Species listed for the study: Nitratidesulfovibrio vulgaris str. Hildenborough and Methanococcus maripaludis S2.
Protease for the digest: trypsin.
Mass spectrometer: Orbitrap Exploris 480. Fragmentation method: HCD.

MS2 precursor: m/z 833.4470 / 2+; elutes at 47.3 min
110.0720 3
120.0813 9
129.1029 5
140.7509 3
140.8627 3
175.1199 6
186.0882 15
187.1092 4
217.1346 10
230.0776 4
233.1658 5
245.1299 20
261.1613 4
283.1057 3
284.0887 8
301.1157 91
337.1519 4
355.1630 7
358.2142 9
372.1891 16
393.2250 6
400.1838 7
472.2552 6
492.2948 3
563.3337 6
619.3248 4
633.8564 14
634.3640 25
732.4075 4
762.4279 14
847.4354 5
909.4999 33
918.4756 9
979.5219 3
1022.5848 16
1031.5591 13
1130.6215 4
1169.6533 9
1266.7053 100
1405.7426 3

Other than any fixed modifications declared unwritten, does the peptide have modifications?
None to report.

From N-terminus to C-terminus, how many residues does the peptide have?
It has 15 residues.

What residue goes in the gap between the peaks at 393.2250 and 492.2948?
The gap is 99.0698, which matches valine (V), residue mass 99.0684.

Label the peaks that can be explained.
175.1199 -> y1 +R, 393.2250 -> y3 +FA, 492.2948 -> y4 +V, 563.3337 -> y5 +A, 634.3640 -> y6 +A, 762.4279 -> y7 +Q, 909.4999 -> y8 +F, 1022.5848 -> y9 +I, 1169.6533 -> y10 +F, 1266.7053 -> y11 +P, 633.8564 -> y11(2+), 186.0882 -> b2 +AN, 301.1157 -> b3 +D, 400.1838 -> b4 +V, 283.1057 -> b3-H2O, 284.0887 -> b3-NH3, 372.1891 -> a4, 217.1346 -> internal PF-CO, 230.0776 -> internal ND, 245.1299 -> internal PF, 358.2142 -> internal PFI, 120.0813 -> immonium F

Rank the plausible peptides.
ANDVPFIFQAAVFAR [confident]
Probable co-eluting peptide: LFSSTVLADLFPAER, 2+, precursor 833.46. Ions: 261.1613 -> b2, 472.2552 -> y4, 619.3248 -> y5, 732.4075 -> y6, 847.4354 -> y7, 918.4756 -> y8, 1031.5591 -> y9, 1130.6215 -> y10, 1405.7426 -> y13